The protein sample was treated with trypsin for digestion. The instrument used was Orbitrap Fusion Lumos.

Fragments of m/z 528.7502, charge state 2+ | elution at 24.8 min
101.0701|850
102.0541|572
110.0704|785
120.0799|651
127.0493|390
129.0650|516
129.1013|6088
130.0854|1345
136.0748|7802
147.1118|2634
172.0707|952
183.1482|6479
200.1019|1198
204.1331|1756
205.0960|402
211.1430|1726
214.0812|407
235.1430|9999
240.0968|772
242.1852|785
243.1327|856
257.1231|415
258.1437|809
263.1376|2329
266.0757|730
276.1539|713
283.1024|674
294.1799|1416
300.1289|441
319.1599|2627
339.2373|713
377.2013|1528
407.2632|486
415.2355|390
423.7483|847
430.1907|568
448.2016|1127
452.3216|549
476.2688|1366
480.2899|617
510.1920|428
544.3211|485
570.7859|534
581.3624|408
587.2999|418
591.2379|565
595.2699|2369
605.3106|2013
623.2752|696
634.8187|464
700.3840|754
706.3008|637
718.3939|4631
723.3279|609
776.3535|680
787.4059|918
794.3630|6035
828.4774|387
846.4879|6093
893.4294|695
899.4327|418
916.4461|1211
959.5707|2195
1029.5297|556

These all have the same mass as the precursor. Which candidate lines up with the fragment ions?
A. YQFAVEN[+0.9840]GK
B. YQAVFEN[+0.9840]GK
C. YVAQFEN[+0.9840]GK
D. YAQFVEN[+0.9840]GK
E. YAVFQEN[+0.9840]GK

Answer: C
Matches among the b and y ions: 5 for A, 6 for B, 9 for C, 5 for D and 6 for E.

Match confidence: almost certain
What each peak is:
101.0701: immonium Q
102.0541: immonium E
120.0799: immonium F
129.1013: y1-H2O
130.0854: y1-NH3
136.0748: immonium Y
147.1118: y1
200.1019: internal-AQ
204.1331: y2
235.1430: a2
263.1376: b2
319.1599: y3
430.1907: y4-H2O
448.2016: y4
595.2699: y5
706.3008: y6-NH3
723.3279: y6
776.3535: y7-H2O
794.3630: y7
893.4294: y8